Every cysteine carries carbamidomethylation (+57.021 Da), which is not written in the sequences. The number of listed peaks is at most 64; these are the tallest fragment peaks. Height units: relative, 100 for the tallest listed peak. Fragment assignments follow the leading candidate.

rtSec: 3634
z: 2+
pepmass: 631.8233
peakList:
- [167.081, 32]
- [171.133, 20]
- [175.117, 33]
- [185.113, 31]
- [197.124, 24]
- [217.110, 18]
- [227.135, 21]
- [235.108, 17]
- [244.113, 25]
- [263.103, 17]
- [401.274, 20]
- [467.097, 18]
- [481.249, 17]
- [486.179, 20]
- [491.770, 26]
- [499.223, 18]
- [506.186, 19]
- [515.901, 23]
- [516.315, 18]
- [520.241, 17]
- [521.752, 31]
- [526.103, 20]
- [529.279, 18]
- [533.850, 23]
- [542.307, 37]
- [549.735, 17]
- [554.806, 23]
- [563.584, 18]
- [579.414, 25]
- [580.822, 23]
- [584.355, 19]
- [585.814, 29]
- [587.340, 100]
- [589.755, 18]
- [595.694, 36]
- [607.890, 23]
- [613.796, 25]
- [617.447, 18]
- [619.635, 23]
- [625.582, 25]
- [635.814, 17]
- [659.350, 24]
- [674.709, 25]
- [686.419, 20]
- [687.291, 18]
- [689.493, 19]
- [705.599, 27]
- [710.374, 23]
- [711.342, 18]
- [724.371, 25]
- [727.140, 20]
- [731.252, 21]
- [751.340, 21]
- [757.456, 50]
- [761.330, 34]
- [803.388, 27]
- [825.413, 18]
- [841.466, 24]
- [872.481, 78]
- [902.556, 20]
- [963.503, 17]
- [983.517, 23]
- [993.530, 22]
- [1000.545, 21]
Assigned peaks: 175.117 -> y1, 516.315 -> y4, 587.340 -> y5, 686.419 -> y6, 757.456 -> y7, 872.481 -> y8, 1000.545 -> y9, 263.103 -> b2, 506.186 -> b4, 983.517 -> y9-NH3, 491.770 -> y9-H2O++, 235.108 -> a2
Likeliest peptide: FDQDAVADILR 0.99
Formula: C55H87N15O19
Theoretical neutral mass: 1261.6303 Da
Error: +1.4 ppm
Protein match: non-specific serine/threonine protein kinase (TGME49_253940, S8F7E1)
Position in protein: 468-478
Organism: Toxoplasma gondii
Neutral mass: 1261.632 Da
Order not fixed by the main ion series: F1-D2, D8-L10

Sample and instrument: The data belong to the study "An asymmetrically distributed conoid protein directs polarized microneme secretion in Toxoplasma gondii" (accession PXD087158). organism=Toxoplasma gondii ME49. Proteins were cut into peptides with trypsin.